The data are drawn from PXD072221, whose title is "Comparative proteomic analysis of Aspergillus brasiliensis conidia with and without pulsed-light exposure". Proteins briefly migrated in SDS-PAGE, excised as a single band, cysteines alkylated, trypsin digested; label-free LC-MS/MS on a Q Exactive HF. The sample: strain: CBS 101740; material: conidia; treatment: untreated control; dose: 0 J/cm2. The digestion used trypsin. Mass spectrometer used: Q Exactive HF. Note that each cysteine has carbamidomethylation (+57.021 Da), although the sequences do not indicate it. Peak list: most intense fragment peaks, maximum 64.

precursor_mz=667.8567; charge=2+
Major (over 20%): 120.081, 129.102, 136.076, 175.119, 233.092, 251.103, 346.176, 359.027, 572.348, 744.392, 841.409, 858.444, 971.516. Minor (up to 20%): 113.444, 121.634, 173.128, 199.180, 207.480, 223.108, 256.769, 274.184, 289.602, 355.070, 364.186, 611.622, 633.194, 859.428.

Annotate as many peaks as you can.
y1 175.119; y5 572.348; y7 744.392; y8 858.444; y9 971.516; b2 251.103; b3 364.186; y8-NH3 841.409; b2-H2O 233.092; b3-H2O 346.176; a2 223.108; Y immonium 136.076

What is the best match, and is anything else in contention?
1. YSLLNGDNGIIR: very high, 99%

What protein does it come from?
Coatomer subunit alpha (ASPBRDRAFT_196184, A0A1L9UK38), residues 563 to 574.

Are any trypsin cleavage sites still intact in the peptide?
Missed sites: 0.

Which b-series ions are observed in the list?
b2 and b3.

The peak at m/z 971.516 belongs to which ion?
m/z 971.516 represents y9, namely the last 9 residues (LNGDNGIIR), charge 1+.